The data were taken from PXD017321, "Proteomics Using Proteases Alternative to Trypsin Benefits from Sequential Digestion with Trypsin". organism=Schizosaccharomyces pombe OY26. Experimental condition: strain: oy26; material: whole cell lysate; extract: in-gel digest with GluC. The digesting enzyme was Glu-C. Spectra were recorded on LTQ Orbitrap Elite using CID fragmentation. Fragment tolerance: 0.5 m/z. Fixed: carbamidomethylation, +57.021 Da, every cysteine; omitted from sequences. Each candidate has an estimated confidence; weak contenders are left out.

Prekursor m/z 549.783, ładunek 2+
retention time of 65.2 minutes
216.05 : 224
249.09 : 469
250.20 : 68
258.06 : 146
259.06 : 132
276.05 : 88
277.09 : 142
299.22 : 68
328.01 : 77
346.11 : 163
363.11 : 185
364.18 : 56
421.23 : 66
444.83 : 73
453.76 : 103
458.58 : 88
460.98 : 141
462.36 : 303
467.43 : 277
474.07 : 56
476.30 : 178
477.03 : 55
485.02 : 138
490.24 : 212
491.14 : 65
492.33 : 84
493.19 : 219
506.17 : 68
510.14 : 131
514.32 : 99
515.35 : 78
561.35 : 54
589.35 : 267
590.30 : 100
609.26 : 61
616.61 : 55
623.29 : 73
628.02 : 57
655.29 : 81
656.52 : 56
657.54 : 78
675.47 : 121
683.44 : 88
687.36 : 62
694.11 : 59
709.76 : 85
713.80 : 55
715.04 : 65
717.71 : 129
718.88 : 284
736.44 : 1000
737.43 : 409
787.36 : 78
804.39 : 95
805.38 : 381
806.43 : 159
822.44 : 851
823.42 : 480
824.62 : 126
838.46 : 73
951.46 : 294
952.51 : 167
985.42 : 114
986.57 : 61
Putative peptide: LYGRVFSQE
ID confidence: 0.99
Share of listed intensity explained: 57%
Bonds covered: 7 of 8
Order taken from the database: G3-R4
Assigned peaks:
m/z 736.44: b6
m/z 822.44: y7
m/z 249.09: a2
m/z 737.43: b6 isotope
m/z 805.38: b7-H2O or y7-NH3
m/z 951.46: b8
m/z 589.35: b5
m/z 493.19: y4-NH3 or y8²⁺
m/z 490.24: b4
m/z 363.11: y3
m/z 476.30: b8²⁺
m/z 952.51: b8 isotope
m/z 346.11: y3-NH3
m/z 258.06: y2-H2O
m/z 277.09: b2
m/z 510.14: y4
m/z 985.42: y8
m/z 590.30: b5 isotope
m/z 804.39: y7-H2O
m/z 276.05: y2
m/z 491.14: b4 isotope
m/z 609.26: y5
m/z 986.57: y8 isotope
m/z 364.18: y3 isotope
m/z 561.35: a5